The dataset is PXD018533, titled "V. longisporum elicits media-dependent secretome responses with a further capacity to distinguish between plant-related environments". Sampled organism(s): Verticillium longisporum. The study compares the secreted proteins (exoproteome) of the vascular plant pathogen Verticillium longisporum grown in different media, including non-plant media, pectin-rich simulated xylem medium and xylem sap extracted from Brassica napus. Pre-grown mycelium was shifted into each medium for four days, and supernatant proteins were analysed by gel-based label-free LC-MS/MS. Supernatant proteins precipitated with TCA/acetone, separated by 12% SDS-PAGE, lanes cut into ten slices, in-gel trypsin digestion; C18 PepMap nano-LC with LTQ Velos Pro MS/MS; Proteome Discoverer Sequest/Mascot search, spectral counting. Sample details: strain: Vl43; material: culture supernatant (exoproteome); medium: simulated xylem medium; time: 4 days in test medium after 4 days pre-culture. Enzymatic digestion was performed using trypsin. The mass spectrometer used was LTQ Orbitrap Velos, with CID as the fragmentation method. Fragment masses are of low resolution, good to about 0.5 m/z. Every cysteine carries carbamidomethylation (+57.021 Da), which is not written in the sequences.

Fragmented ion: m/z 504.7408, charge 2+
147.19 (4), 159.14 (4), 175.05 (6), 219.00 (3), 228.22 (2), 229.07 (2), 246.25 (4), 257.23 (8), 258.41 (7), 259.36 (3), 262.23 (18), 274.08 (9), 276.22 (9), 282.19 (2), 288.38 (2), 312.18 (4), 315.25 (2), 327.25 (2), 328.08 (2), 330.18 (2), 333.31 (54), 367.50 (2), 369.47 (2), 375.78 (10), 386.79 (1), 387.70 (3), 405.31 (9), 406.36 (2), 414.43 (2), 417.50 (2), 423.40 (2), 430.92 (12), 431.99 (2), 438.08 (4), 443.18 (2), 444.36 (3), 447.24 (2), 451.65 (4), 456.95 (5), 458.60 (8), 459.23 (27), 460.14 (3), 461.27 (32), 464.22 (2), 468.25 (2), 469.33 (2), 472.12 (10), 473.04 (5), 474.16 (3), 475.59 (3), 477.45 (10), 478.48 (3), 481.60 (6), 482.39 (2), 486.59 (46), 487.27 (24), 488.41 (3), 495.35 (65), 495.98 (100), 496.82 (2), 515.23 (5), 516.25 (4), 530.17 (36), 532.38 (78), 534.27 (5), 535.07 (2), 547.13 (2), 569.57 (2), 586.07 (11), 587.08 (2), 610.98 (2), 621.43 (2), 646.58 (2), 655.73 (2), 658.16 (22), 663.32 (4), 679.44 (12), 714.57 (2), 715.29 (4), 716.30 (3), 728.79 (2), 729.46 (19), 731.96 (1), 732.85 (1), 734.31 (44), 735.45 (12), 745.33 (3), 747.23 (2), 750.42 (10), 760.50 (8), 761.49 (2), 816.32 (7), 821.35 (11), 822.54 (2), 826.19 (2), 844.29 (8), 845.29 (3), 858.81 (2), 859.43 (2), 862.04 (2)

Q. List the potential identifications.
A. EEAFAQASR
Certainty: firm, 99%

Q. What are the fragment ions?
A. 262.23 is y2, 312.18 is b3-18, 315.25 is y3-18, 333.31 is y3, 375.78 is y7(2+), 444.36 is y4-17, 459.23 is b4-18, 460.14 is b4-18+i, 461.27 is y4, 495.98 is precursor-18(2+), 532.38 is y5, 679.44 is y6, 729.46 is b7-18, 750.42 is y7

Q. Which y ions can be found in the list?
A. y2, y3, y4, y5, y6 and y7.